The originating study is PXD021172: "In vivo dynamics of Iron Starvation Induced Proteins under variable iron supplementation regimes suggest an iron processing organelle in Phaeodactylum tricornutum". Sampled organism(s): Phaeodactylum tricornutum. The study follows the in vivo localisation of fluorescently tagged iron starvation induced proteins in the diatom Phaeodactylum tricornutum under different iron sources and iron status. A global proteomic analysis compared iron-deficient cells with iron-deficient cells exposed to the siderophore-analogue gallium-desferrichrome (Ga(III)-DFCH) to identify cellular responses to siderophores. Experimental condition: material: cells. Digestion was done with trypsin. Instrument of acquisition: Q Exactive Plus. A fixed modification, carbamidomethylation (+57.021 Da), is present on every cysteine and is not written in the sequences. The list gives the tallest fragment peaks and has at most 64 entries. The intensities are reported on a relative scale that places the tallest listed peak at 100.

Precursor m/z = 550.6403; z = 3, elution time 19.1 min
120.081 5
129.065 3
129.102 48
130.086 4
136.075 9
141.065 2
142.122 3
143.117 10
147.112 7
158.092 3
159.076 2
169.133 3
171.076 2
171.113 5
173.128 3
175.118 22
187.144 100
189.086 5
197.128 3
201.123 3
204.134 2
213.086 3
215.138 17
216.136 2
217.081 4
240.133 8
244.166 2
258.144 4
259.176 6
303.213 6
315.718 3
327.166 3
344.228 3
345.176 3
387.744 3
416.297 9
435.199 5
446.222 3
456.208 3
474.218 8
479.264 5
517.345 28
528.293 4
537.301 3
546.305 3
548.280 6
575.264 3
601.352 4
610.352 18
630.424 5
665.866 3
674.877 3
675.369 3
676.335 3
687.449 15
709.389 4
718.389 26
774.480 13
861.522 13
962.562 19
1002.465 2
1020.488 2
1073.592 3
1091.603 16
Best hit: TLSEKETSSGLTLKR
ID confidence: 0.99
Backbone bonds with an ion: 12 of 14 | Species: Phaeodactylum tricornutum | Precursor neutral mass: 1648.899 Da
Fragment ions:
- 143.117: internal-GL-CO
- 158.092: y_1-NH3
- 171.076: internal-TS-H2O
- 171.113: internal-GL
- 173.128: internal-LS-CO
- 175.118: y_1
- 187.144: a_2
- 189.086: internal-TS
- 197.128: b_2-H2O
- 201.123: internal-LS
- 215.138: b_2
- 217.081: internal-SE
- 240.133: internal-EK-H2O
- 258.144: internal-EK
- 259.176: y_4²⁺
- 303.213: y_2
- 315.718: y_5²⁺
- 327.166: internal-SEK-H2O
- 344.228: y_6²⁺
- 345.176: internal-SEK
- 387.744: y_7²⁺
- 416.297: y_3
- 446.222: internal-KETS
- 474.218: internal-SEKE
- 479.264: y_13³⁺
- 517.345: y_4
- 537.301: y_10-H2O²⁺
- 546.305: y_10²⁺
- 601.352: y_11-H2O²⁺
- 610.352: y_11²⁺
- 630.424: y_5
- 665.866: y_12-H2O²⁺
- 674.877: y_12²⁺
- 687.449: y_6
- 709.389: y_13-H2O²⁺
- 718.389: y_13²⁺
- 774.480: y_7
- 962.562: y_9
- 1002.465: b_10-H2O
- 1020.488: b_10
- 1073.592: y_10-H2O
- 1091.603: y_10